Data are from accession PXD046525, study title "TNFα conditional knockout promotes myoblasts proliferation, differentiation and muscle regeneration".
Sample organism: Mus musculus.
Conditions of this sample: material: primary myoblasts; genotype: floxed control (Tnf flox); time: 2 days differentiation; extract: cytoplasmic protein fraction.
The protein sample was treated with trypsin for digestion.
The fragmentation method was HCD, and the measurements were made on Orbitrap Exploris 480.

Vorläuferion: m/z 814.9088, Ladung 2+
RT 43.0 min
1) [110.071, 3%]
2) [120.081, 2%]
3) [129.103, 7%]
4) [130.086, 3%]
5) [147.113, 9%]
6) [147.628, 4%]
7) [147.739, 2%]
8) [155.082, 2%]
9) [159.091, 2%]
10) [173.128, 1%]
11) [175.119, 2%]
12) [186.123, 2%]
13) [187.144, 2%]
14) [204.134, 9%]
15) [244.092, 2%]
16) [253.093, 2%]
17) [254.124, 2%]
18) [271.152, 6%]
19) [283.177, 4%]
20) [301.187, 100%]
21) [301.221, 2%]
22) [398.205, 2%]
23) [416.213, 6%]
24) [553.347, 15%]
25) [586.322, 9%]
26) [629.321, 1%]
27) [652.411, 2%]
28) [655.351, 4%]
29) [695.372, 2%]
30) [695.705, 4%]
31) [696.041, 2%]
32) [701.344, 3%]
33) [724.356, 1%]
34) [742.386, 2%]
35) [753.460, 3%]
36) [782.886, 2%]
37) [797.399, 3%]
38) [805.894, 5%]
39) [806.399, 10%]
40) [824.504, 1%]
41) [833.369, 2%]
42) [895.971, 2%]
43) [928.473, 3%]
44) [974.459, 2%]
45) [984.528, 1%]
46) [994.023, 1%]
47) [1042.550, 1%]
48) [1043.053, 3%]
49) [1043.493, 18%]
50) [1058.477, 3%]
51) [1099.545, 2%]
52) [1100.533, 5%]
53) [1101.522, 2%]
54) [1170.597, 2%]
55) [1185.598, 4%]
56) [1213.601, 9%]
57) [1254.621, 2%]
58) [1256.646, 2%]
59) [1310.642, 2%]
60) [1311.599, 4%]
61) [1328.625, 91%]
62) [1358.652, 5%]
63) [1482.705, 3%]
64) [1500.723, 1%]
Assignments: {"y1 +K": 147.113, "y2 +G": 204.134, "y3 +P": 301.187, "y4 +D": 416.213, "y6 +GL": 586.322, "y7 +D": 701.344, "y9 +SW": 974.459, "y13": 1358.652, "b2 +NR": 271.152, "b6": 655.351, "b7 +S": 742.386, "b8 +W": 928.473, "b9 +D": 1043.493, "b11 +GL": 1213.601, "b12 +D": 1328.625, "b14 +PG": 1482.705, "y1-H2O": 129.103, "y1-NH3": 130.086, "y2-H2O": 186.123, "y3-H2O": 283.177, "y4-H2O": 398.205, "b2-NH3": 254.124, "b12-NH3": 1311.599, "a11": 1185.598, "precursor-H2O++": 805.894, "precursor-NH3++": 806.399, "PG internal": 155.082, "imm W": 159.091}
Putative peptide: NRPSSISWDGLDPGK [secure]
Modified residues: none; Calculated mass: 1627.7954 Da; Error: +4.7 ppm; Bond coverage: 9 of 14; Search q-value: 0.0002; Protein's organism: Mus musculus; Cleavage: one end was not made by the enzyme; Order not shown by the fragments: N1-R2, P3-I6, G10-L11